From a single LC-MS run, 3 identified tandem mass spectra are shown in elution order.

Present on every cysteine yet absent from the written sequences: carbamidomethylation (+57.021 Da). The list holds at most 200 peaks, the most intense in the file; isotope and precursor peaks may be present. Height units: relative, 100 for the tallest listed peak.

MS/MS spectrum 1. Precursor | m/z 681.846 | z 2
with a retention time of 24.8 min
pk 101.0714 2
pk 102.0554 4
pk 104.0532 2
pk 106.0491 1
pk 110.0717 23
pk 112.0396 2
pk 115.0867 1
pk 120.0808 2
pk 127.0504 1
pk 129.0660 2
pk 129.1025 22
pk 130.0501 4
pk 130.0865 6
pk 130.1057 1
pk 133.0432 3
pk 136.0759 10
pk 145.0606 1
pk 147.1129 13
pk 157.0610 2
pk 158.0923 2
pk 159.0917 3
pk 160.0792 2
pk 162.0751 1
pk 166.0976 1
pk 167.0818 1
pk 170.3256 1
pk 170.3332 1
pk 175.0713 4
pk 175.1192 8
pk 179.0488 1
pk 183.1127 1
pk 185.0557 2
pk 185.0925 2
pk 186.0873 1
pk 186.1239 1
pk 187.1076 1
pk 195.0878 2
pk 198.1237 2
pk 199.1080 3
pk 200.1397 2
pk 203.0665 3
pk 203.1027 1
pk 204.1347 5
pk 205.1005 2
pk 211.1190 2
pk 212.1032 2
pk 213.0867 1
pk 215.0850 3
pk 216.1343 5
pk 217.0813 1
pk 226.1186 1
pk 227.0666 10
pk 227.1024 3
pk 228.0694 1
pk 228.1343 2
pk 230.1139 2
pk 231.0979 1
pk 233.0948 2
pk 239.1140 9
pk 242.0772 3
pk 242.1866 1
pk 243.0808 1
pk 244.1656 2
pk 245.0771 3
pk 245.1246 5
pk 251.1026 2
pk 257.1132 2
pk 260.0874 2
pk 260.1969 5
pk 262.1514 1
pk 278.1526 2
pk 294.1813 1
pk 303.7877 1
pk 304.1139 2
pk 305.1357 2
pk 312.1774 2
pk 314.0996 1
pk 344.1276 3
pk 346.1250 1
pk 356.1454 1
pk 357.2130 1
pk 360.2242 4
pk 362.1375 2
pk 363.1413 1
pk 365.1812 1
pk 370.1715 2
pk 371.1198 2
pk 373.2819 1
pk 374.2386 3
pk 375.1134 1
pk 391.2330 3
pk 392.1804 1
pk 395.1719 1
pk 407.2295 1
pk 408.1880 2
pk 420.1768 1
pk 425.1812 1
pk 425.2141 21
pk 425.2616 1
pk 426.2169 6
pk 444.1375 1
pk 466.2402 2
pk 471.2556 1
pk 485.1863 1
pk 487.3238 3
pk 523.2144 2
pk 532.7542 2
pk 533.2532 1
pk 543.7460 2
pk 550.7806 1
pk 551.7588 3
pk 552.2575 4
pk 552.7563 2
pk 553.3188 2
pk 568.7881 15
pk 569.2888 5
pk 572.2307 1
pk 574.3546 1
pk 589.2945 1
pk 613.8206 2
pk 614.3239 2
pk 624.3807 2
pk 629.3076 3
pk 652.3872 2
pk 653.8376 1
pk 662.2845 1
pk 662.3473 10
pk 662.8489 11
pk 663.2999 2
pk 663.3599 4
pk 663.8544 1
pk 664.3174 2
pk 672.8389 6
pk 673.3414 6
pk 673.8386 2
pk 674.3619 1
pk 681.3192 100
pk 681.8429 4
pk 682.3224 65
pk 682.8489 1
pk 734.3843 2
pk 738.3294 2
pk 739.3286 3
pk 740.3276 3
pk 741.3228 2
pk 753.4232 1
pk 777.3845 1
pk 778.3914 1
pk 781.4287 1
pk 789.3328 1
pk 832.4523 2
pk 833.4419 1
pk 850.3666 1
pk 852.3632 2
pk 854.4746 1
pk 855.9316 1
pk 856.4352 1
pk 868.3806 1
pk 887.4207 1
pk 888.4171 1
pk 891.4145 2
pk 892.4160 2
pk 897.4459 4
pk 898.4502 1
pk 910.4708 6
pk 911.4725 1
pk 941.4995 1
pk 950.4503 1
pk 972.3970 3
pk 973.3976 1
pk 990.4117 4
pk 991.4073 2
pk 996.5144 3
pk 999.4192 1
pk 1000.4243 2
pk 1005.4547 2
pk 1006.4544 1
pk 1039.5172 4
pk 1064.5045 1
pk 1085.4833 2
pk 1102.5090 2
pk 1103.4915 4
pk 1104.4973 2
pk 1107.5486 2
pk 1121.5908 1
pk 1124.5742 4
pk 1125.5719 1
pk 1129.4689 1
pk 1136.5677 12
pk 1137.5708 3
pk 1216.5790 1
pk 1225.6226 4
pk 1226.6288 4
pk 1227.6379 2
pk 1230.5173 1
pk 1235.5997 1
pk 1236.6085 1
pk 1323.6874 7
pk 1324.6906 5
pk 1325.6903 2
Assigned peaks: y1 147.1129 | y2 260.1969 | y3 373.2819 | y4 487.3238 | y5 574.3546 | y6 734.3843 | y7 897.4459 | y8 996.5144 | y9 1124.5742 | y10 1225.6226 | b2 239.1140 | b4 466.2402 | b5 629.3076 | b6 789.3328 | b6++ 395.1719 | b8 990.4117 | b9 1103.4915 | b10 1216.5790 | y1-H2O 129.1025 | y1-NH3 130.0865 | y2-H2O 242.1866 | y9-NH3 1107.5486 | b8-H2O 972.3970 | b9-H2O 1085.4833 | a2 211.1190 | parent-H2O++ 672.8389 | parent++ 681.8429 | imm Q 101.0714 | imm H 110.0717 | imm C(cam) 133.0432 | imm Y 136.0759 | y1-H2O 13C 130.1057 | parent-H2O++ 13C 673.3414 | parent-H2O++ 13C2 673.8386 | y7 13C 898.4502 | b8-H2O 13C 973.3976 | b8 13C 991.4073 | b9 13C 1104.4973 | y9 13C 1125.5719 | y10 13C 1226.6288 | y10 13C2 1227.6379
Top hit: HTQVYCSNLLK (confidence 99%)
From protein: Guanylate-binding protein 4-like (LOC116308678, A0A6P8JBE5)
Precursor neutral mass: 1361.677 Da
Probably mixed in: GAVPEEEVQIHR [z=2] - b2 129.0660 | y1 175.1192 | b3 228.1343 | y2 312.1774 | y3 425.2616 | y4 553.3188 | y5 652.3872 | y6 781.4287 | y7 910.4708 | y8 1039.5172 | y9 1136.5677

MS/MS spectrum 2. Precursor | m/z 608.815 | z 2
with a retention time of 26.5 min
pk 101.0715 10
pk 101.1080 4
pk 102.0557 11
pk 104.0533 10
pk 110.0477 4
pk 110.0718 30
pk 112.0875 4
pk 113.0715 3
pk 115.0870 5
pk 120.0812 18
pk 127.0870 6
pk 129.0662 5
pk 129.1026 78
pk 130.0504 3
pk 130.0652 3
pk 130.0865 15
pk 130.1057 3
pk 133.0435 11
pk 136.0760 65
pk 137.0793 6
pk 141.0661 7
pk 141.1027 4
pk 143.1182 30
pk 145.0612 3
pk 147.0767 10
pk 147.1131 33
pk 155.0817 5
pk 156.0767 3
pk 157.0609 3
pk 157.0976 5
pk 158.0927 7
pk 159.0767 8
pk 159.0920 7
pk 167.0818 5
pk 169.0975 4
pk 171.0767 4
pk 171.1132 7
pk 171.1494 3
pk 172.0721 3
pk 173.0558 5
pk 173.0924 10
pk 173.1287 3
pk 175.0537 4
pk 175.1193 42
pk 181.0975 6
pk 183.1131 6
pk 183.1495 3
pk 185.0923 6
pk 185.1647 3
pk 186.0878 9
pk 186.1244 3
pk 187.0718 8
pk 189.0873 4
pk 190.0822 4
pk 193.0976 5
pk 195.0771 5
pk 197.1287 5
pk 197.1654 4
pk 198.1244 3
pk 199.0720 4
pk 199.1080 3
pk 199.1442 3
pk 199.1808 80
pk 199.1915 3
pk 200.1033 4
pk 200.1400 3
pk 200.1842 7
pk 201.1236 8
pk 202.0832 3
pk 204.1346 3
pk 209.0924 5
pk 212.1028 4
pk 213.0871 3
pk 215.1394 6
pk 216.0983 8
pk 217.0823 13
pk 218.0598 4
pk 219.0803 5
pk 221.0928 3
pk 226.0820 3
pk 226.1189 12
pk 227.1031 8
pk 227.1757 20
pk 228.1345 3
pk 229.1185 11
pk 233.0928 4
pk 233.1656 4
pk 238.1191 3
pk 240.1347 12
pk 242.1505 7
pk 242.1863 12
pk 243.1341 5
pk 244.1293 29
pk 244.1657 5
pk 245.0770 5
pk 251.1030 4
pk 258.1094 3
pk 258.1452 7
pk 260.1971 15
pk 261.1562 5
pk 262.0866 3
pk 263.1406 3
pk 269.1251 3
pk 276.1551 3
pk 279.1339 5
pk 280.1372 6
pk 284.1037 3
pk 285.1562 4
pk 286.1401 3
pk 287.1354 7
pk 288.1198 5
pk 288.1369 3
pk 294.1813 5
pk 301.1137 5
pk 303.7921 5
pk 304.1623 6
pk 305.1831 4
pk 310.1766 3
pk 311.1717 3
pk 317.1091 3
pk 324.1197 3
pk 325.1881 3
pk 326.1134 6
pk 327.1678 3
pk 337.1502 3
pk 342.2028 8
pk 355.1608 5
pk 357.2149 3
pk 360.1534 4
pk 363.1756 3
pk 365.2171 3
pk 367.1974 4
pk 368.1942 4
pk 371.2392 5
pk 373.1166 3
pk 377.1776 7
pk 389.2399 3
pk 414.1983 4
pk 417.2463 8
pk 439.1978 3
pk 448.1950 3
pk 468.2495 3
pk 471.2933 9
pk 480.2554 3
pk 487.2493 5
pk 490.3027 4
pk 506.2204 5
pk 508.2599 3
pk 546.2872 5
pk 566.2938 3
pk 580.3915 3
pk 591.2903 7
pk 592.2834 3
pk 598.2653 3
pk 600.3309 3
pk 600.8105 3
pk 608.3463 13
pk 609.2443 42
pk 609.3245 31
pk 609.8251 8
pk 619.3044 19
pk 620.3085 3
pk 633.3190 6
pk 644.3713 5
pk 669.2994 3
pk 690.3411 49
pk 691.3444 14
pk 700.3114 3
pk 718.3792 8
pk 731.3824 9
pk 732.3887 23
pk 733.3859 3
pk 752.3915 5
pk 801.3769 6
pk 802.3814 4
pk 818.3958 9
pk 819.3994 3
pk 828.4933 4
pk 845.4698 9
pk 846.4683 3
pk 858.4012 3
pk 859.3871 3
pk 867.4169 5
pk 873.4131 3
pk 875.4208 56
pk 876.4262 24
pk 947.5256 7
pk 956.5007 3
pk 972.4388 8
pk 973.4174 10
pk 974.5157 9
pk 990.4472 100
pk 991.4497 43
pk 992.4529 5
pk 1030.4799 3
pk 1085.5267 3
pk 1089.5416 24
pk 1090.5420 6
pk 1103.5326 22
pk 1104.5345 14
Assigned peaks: y1 175.1193 | y2 304.1623 | y3 417.2463 | y4 546.2872 | y5 633.3190 | y6 690.3411 | y7 818.3958 | y8 875.4208 | y9 990.4472 | y10 1103.5326 | b2 227.1757 | b3 342.2028 | y1-NH3 158.0927 | y2-NH3 287.1354 | y7-NH3 801.3769 | y8-NH3 858.4012 | y9-H2O 972.4388 | y9-NH3 973.4174 | y10-H2O 1085.5267 | b6-H2O 566.2938 | a2 199.1808 | int. LDG 286.1401 | int. DGQ 301.1137 | int. LDGQ 414.1983 | imm Q 101.0715 | imm E 102.0557 | imm R-NH3 112.0875 | y2-NH3 13C 288.1369 | y6 13C 691.3444 | y7-NH3 13C 802.3814 | y7 13C 819.3994 | y8 13C 876.4262 | y9 13C 991.4497 | y9 13C2 992.4529 | y10 13C 1104.5345
Top hit: ILDGQGSEIER (confidence 99%)
Precursor neutral mass: 1215.615 Da

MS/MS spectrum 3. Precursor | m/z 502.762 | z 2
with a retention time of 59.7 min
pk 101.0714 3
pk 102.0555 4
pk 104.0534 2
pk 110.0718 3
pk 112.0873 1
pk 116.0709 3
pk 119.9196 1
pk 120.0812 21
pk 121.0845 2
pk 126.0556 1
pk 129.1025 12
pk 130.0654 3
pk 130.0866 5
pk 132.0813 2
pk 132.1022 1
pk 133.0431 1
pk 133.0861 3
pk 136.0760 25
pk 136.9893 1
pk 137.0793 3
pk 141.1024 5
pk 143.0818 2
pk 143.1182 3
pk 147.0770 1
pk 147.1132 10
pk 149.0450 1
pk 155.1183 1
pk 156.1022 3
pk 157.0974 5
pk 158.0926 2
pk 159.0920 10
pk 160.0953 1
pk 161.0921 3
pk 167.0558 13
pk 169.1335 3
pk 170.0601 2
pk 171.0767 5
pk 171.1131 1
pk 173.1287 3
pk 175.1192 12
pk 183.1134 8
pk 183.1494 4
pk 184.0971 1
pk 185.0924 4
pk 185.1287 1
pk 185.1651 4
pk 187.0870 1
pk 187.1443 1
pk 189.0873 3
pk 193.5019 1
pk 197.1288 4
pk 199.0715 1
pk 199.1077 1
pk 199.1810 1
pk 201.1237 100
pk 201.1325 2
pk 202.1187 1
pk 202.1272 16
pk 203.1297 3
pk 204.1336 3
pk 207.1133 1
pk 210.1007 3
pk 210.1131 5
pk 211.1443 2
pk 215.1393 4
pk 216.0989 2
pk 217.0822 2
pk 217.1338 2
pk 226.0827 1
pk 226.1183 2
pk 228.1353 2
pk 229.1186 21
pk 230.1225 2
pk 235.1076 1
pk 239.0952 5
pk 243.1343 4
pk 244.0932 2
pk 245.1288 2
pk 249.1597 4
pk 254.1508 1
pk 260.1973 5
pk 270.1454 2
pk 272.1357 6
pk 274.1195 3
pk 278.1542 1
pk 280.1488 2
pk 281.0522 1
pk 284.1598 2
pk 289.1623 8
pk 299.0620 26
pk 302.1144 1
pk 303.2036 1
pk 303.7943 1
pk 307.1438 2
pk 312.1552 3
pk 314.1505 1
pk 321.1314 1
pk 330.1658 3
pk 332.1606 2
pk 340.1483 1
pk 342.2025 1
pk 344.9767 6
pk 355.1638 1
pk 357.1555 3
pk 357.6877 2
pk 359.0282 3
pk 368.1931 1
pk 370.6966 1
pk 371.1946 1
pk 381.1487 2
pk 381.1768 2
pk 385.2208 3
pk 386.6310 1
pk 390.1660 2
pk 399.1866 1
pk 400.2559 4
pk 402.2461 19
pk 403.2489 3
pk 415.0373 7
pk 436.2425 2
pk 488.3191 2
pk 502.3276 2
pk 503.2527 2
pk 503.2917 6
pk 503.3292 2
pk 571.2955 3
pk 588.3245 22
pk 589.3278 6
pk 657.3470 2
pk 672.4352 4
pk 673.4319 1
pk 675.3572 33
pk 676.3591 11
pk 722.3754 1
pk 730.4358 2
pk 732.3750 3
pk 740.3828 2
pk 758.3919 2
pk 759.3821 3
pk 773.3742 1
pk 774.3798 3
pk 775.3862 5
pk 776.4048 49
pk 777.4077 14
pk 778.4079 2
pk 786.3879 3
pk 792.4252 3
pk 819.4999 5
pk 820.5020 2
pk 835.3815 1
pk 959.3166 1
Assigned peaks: y1 175.1192 | y2 289.1623 | y3 402.2461 | y4 588.3245 | y5 675.3572 | y6 776.4048 | b2 229.1186 | b3 330.1658 | y1-NH3 158.0926 | y2-NH3 272.1357 | y3-NH3 385.2208 | y4-NH3 571.2955 | y5-H2O 657.3470 | y6-H2O 758.3919 | y6-NH3 759.3821 | y7-H2O++ 436.2425 | b3-H2O 312.1552 | b4-H2O 399.1866 | a2 201.1237 | int. TS-CO 161.0921 | int. TS-H2O 171.0767 | int. LT-CO 187.1443 | int. TS 189.0873 | int. LT-H2O 197.1288 | int. LT 215.1393 | int. LN 228.1353 | int. SW 274.1195 | imm R-NH3 112.0873 | imm W 159.0920 | imm W 13C 160.0953 | a2 13C 202.1272 | a2 13C2 203.1297 | b2 13C 230.1225 | y3 13C 403.2489 | y4 13C 589.3278 | y5 13C 676.3591 | y6 13C 777.4077 | y6 13C2 778.4079
Top hit: DLTSWLNR (confidence 99%)
From protein: Dystrophin-like (LOC116295253, A0A6P8HTY3)
Precursor neutral mass: 1003.509 Da

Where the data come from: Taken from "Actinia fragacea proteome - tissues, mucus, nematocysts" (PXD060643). Origin (species): Actinia fragacea. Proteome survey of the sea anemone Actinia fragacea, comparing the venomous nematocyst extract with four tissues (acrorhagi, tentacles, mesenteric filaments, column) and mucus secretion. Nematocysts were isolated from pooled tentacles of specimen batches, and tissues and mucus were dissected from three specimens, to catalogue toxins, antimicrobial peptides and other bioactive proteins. Recorded for this sample: extract: SDT buffer protein extract, trypsin digest. Protease: trypsin. Acquired on Q Exactive HF with HCD.